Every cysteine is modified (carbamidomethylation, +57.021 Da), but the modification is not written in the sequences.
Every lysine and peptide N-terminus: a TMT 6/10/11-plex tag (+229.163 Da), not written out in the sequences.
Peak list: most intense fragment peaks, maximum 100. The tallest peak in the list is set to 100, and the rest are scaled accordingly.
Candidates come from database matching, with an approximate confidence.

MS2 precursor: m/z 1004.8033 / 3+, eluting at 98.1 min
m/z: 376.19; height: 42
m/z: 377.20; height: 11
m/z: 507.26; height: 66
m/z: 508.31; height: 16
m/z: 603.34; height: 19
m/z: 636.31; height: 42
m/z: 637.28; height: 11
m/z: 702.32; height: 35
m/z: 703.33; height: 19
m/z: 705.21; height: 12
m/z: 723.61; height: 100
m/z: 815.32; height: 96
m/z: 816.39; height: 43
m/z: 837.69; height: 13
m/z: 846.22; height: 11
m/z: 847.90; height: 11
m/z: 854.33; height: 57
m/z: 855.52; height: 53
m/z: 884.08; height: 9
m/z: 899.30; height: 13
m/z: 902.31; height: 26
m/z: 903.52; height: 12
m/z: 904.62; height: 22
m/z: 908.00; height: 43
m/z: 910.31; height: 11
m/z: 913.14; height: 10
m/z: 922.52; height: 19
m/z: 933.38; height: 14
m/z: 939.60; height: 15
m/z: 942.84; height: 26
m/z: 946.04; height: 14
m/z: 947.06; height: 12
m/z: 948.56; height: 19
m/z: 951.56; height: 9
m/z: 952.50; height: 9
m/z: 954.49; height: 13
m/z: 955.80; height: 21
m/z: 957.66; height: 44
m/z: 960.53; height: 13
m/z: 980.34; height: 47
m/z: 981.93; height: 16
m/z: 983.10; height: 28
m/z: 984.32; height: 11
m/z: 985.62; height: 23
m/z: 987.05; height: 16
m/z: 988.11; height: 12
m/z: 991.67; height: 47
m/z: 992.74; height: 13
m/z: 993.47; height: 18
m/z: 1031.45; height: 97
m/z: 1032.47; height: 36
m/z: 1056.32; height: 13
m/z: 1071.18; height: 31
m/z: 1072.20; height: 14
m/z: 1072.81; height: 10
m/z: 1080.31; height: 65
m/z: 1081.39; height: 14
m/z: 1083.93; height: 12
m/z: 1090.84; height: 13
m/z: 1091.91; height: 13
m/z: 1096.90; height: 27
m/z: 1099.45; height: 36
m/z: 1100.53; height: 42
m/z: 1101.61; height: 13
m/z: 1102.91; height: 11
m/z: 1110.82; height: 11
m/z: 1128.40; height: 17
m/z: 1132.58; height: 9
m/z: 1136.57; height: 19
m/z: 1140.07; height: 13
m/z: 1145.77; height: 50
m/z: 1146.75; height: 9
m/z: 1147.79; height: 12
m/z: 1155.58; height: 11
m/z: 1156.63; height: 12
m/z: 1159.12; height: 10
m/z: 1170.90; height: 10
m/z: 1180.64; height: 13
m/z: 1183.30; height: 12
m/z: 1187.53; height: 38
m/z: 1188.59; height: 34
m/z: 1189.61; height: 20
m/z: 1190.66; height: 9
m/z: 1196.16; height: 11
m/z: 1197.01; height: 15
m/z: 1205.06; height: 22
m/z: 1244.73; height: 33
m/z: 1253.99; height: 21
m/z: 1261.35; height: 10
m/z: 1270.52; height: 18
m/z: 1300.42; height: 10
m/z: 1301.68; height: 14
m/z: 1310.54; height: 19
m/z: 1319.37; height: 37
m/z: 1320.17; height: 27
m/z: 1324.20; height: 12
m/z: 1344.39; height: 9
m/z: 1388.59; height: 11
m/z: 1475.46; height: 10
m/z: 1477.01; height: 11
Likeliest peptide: ASSQVLSES[Phospho]PSQDSLDAFMSEMK
ID confidence: low
Not ruled out: ASSQVLSESPS[Phospho]QDSLDAFMSEMK, very low; ASSQVLSESPSQDS[Phospho]LDAFMSEMK, very low
The site of the modification is ambiguous.
Precursor neutral mass: 3011.388 Da
Matched peaks (best match): 376.19: y1, 377.20: y1 isotope, 507.26: y2, 508.31: y2 isotope, 603.34: b4, 636.31: y3, 637.28: y3 isotope, 702.32: b5, 703.33: b5 isotope, 815.32: b6, 816.39: b6 isotope, 854.33: y5, 908.00: y14^2, 957.66: b17-98^2, 991.67: y15^2, 1031.45: b8, 1032.47: b8 isotope, 1071.18: b18-18^2, 1080.31: b18^2, 1099.45: y17^2, 1100.53: b9-98, 1101.61: b9-98 isotope, 1136.57: b19-18^2, 1140.07: b20-98^2, 1145.77: b19^2, 1187.53: y8, 1188.59: y8 isotope, 1244.73: b21-18^2, 1319.37: b22^2

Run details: Organism(s): Homo sapiens. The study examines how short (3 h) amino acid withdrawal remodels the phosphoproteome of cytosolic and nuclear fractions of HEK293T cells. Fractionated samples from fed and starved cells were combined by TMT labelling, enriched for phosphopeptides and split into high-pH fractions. Experimental condition: strain: HEK293T; material: cells; extract: phosphopeptide enrichment (Fe-NTA); fraction: 6. Proteins were subjected to digestion with trypsin. Setup: Orbitrap Fusion Lumos, CID. Fragment masses are of low resolution, good to about 0.5 m/z.